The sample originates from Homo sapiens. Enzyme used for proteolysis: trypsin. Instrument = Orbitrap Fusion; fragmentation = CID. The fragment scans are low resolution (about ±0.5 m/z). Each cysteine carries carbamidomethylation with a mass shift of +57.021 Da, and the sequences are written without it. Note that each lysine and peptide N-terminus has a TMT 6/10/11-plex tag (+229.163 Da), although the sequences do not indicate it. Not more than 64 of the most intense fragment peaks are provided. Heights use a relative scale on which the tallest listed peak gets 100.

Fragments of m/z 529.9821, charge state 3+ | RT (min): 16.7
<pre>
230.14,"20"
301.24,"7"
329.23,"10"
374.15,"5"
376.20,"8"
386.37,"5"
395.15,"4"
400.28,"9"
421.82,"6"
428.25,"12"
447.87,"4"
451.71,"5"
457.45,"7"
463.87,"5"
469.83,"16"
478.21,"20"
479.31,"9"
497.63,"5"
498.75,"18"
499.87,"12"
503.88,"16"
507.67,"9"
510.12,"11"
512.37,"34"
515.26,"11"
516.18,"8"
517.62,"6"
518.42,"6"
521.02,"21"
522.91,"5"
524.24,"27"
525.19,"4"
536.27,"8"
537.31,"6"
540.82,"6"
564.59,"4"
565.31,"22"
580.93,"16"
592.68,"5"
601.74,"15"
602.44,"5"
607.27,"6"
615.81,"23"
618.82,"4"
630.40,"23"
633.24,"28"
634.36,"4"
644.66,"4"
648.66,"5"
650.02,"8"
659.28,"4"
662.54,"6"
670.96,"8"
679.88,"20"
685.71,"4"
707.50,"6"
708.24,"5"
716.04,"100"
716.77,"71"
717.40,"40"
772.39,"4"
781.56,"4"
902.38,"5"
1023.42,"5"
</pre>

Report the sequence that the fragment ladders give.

Precursor: m/z 529.9821; charge: 3+; neutral mass: 1586.924 Da.

y ions, from the C-terminus, starting at water plus a proton (19.018):
y1 376.20: +357.18 = K(+229.16)
y2 536.27: +160.07 = C(+57.02)
y3 633.24: +96.97 = P
y? 1023.42: +390.18 = an unread stretch
Remaining mass between the last y ion and MH+: 564.51 = an unread stretch

b series, read from the N-terminus, starting from a proton (1.007):
b1 329.23: +328.22 = V with the terminal +229.16
b2 428.25: +99.02 = V
b3 565.31: +137.06 = H
b4 662.54: +97.23 = P

Across the two ladders, b 662.54 to the complement of y 633.24: 293.16 = possibly H + R (order not shown)

That gives VVHP[gap 293.16]PCK; these steps do not settle the rest.

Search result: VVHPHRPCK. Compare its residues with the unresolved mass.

293.16: HR, 293.160 by calculation
The peptide's calculated mass is 1586.923 Da.

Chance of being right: 99%
Fragment matches:
301.24: a1+
329.23: b1+
376.20: y1+
395.15: y4++
400.28: b5++ or a2+
428.25: b2+
463.87: y5++
478.21: b6++
512.37: y6++
524.24: precursor-H2O+++
536.27: y2+
565.31: b3+
580.93: y7++
630.40: y8++
633.24: y3+
634.36: y3+ isotope
662.54: b4+
1023.42: y6+